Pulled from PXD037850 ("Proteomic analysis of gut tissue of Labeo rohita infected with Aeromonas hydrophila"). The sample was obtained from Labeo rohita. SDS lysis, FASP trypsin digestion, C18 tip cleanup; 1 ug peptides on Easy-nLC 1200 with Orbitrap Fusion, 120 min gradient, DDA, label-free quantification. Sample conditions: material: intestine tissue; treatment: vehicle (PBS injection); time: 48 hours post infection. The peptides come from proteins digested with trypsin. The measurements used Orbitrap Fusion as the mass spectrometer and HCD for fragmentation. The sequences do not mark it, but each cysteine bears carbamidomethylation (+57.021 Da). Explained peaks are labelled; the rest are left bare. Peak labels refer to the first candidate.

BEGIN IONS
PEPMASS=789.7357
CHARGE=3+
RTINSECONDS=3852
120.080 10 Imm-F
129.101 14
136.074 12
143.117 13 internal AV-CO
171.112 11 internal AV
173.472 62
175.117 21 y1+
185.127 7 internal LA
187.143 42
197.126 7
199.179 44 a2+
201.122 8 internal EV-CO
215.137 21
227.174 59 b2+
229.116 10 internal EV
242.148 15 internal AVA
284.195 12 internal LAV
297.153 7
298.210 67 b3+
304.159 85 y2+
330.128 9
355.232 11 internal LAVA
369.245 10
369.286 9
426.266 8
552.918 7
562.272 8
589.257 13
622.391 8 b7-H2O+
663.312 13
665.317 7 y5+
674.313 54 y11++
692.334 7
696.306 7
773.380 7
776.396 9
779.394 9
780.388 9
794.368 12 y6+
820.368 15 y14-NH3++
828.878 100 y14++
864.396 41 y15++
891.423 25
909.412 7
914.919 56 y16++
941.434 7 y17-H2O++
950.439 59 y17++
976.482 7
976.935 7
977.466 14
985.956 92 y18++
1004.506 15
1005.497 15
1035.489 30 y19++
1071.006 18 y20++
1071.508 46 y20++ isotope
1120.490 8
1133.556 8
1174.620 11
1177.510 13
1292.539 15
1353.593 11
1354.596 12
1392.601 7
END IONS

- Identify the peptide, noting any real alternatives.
  LLAVAATAPPDAPNRDEVFDER
Probability correct: 0.99

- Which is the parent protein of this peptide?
  Vinculin (ROHU_031525, A0A498LMD3), residues 608 to 629 (shared; other genes: 2).

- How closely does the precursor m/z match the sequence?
  Calc. m/z 789.7362, error -0.6 ppm.